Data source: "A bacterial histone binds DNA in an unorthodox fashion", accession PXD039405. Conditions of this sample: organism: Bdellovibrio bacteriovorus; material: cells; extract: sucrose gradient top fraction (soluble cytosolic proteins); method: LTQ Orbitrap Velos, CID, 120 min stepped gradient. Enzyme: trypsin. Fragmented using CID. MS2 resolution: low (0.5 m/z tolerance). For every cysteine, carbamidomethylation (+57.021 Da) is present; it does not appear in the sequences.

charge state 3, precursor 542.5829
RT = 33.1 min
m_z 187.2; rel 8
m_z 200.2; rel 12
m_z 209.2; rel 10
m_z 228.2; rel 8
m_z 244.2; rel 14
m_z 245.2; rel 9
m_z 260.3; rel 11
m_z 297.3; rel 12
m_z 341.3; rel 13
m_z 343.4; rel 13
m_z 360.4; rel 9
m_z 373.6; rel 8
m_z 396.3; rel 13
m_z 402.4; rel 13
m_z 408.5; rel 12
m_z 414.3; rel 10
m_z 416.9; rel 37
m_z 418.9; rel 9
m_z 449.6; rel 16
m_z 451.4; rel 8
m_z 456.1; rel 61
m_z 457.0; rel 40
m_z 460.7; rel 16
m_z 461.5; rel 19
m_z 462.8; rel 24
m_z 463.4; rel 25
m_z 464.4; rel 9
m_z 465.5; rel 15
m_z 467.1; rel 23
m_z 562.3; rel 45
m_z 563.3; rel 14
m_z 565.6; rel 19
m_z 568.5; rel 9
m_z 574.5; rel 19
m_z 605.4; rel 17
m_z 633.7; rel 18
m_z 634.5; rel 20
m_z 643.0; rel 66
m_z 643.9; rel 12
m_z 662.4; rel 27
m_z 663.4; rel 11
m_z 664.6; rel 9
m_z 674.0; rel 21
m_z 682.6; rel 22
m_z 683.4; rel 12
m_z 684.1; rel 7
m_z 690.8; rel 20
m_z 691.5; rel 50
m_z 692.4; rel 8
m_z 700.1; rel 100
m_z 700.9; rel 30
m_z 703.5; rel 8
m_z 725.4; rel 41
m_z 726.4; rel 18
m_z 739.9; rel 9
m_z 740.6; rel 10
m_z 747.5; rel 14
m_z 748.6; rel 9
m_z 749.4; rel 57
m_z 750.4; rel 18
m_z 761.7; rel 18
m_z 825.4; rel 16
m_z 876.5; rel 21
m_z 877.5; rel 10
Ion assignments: [(360.4, "y3"), (605.4, "y5"), (662.4, "y6"), (749.4, "y7"), (574.5, "y10^2"), (643.0, "y11^2"), (700.1, "y12^2"), (228.2, "b2"), (297.3, "b5^2"), (568.5, "b10^2"), (200.2, "a2"), (451.4, "a4"), (633.7, "b11^2 or y11-H2O^2"), (663.4, "y6 iso1"), (750.4, "y7 iso1")]
Candidate peptides: {"NLNHNFHSGNMQGR": "secure, 99%"}
PTMs: none
Monoisotopic mass: 1624.7277 Da
Precursor error: -0.5 ppm
Intensity explained: 30%
Bonds covered: 9 of 13
Protein match: Phenylalanine--tRNA ligase beta subunit (pheT, Q6MMJ1)
Taxon: Bdellovibrio bacteriovorus
Order not shown by the fragments: N1-L2, F6-H7, Q12-R14